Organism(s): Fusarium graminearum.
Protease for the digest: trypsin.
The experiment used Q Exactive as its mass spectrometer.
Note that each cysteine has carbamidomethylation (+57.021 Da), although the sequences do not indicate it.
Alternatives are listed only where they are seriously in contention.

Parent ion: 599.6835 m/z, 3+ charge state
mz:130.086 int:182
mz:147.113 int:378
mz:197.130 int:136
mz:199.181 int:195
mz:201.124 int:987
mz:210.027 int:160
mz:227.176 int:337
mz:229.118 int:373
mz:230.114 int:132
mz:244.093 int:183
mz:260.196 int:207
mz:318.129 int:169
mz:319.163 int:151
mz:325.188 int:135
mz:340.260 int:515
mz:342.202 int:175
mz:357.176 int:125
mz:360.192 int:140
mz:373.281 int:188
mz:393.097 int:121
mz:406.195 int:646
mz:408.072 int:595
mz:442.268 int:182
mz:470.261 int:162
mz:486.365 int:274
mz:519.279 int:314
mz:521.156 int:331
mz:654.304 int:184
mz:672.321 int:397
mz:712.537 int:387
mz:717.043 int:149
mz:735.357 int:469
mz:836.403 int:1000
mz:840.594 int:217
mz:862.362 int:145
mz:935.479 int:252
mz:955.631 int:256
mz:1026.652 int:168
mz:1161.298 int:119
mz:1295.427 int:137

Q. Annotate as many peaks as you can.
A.
y1 +K	147.113
y2 +I	260.196
y3 +L	373.281
y4 +L	486.365
y6 +II	712.537
y7 +Q	840.594
y8 +D	955.631
y9 +A	1026.652
b4	442.268
b6 +DD	672.321
y1-NH3	130.086
b2-H2O	197.130
b3-H2O	325.188
b6-H2O	654.304
IIL internal	340.260
DQI internal	357.176
DQII internal	470.261

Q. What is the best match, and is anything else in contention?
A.
#1 ITQVDDVADQIILLIK	99%